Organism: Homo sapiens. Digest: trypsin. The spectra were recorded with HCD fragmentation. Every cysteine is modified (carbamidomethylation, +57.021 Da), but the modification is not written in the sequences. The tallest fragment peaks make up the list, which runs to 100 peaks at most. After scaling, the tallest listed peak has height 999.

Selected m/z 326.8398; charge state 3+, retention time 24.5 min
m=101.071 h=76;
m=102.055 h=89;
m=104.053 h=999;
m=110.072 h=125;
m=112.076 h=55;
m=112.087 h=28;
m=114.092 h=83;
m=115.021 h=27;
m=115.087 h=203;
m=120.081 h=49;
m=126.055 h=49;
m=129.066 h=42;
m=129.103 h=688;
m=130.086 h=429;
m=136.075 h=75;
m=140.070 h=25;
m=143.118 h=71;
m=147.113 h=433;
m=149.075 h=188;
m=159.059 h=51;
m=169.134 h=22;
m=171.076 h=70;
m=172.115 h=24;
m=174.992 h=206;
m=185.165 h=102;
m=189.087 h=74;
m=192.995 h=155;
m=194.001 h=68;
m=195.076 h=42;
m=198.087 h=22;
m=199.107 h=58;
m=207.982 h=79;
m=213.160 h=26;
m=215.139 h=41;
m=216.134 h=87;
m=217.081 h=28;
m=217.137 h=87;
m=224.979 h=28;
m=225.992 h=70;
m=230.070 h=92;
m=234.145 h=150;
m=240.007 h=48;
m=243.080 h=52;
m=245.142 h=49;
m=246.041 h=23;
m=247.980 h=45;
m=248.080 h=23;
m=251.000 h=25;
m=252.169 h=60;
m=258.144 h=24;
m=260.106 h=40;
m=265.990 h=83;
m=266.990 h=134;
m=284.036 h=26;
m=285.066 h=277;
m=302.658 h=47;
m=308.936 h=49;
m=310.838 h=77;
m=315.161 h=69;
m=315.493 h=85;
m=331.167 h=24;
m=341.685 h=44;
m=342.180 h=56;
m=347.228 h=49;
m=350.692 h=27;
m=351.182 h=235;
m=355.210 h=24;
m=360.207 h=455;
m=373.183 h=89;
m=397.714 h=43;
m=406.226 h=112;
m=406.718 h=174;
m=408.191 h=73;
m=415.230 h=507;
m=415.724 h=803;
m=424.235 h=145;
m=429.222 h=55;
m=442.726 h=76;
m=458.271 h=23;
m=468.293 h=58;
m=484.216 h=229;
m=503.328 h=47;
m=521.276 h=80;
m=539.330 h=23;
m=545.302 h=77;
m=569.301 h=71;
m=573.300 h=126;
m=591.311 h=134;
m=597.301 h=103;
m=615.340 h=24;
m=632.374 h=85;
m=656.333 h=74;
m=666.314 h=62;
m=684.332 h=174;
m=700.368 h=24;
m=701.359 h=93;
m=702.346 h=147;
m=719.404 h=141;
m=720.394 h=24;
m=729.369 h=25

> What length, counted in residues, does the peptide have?
Residues: 8.

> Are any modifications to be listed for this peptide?
Modifications to report: none.

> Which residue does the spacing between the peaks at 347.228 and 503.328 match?
The residue matching the gap of 156.100 is arginine (R), residue mass 156.101.

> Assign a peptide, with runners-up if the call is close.
MQSERLSK, 99%

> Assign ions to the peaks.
[(104.053, "imm. M"), (415.724, "y7-NH3(2+)"), (129.103, "y1-H2O"), (415.230, "y7-H2O(2+)"), (360.207, "y6(2+)"), (147.113, "y1"), (130.086, "y1-NH3"), (234.145, "y2"), (424.235, "y7(2+)"), (719.404, "y6"), (102.055, "imm. E"), (373.183, "b6(2+)"), (216.134, "y2-H2O"), (632.374, "y5"), (101.071, "imm. Q"), (189.087, "int. SE-CO"), (408.191, "b7-NH3(2+)"), (252.169, "y4(2+)"), (243.080, "b2-NH3"), (347.228, "y3"), (503.328, "y4"), (260.106, "b2"), (217.081, "int. SE"), (112.087, "imm. R-NH3"), (615.340, "y5-NH3")]